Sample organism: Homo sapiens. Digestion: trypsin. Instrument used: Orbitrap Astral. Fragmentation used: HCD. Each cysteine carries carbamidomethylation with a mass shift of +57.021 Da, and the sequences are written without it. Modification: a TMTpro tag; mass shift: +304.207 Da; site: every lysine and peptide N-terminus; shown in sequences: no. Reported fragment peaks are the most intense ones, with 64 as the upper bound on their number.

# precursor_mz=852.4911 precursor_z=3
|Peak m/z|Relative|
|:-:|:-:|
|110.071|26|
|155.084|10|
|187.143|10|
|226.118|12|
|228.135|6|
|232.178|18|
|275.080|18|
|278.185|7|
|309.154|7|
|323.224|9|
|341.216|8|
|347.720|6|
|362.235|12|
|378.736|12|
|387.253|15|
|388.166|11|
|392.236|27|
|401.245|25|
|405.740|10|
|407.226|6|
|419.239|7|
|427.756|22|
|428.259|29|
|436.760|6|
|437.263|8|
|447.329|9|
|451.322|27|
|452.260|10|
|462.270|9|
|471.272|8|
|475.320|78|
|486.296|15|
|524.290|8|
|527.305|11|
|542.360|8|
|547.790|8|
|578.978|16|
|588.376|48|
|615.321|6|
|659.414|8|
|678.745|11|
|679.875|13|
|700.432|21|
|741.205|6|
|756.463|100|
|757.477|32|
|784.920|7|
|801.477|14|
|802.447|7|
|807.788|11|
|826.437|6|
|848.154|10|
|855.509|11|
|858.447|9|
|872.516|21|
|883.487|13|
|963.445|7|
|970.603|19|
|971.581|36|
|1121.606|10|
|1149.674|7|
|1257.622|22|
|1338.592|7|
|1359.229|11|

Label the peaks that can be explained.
{"451.322": "y1 +K", "588.376": "y2 +H", "659.414": "y3 +A", "756.463": "y4 +P", "378.736": "y4 2+", "970.603": "y6 +TL", "362.235": "b1 +G", "475.320": "b2 +L", "700.432": "b4 +PQ", "801.477": "b5 +T", "872.516": "b6 +A", "971.581": "b7 +V", "447.329": "a2", "226.118": "internal-PQ", "228.135": "internal-NL", "275.080": "internal-CN", "341.216": "internal-LNI", "388.166": "internal-CNL", "419.239": "internal-LPAH", "110.071": "imm H"}

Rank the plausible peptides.
GLPQTAVCNLNITLPAHK (0.99)

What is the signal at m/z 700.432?
It is b4 at m/z 700.432: the first 4 residues (GLPQ), charge 1+.

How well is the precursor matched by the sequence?
The m/z calculates to 852.4923, so the error is -1.4 ppm.

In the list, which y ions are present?
y1, y2, y3, y4 and y6.